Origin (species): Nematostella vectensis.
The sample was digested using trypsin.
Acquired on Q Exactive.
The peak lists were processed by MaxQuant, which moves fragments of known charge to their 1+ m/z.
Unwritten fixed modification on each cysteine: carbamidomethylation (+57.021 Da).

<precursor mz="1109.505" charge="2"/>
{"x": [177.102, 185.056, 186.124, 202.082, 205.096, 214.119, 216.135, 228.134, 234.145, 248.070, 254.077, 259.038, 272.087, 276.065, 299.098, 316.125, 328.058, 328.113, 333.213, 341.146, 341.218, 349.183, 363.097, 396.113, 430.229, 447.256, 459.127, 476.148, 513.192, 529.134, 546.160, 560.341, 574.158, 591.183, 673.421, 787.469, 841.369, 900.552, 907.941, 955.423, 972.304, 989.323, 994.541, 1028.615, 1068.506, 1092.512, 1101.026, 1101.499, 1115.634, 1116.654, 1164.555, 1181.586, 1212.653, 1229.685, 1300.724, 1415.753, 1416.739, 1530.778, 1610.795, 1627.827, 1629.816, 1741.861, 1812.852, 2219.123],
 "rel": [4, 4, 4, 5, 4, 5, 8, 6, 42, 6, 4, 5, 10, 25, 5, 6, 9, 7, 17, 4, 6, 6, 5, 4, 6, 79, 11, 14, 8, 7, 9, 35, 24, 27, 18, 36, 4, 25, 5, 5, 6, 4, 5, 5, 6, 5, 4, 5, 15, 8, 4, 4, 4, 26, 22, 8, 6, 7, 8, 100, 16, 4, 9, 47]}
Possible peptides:
* DCSNNPDDANSQLNLINVSK (prob. 0.99)
Modifications: only the fixed ones | Matched intensity: 74% | Bond coverage: 17 of 19 | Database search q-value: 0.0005 | Protein: Talin (NEMVEDRAFT_v1g159935, A7RL15) | Position in protein: 988-1007 | Observed mass: 2216.995 Da
Marked peaks:
  186.124 int. NV-CO
  202.082 int. SN
  214.119 int. NV
  216.135 y2-H2O
  228.134 int. LN
  234.145 y2
  248.070 a2
  276.065 b2
  316.125 int. SNN
  328.113 int. PDD
  333.213 y3
  341.218 int. LNL
  363.097 b3
  430.229 y4-NH3
  447.256 y4
  459.127 b4-H2O
  513.192 int. PDDAN
  560.341 y5
  574.158 b5-NH3
  591.183 b5
  673.421 y6
  787.469 y7
  900.552 y8
  972.304 b9-NH3
  989.323 b9
  1028.615 y9
  1115.634 y10
  1212.653 y11-NH3
  1229.685 y11
  1300.724 y12
  1415.753 y13
  1530.778 y14
  1610.795 y15-NH3
  1627.827 y15
  1741.861 y16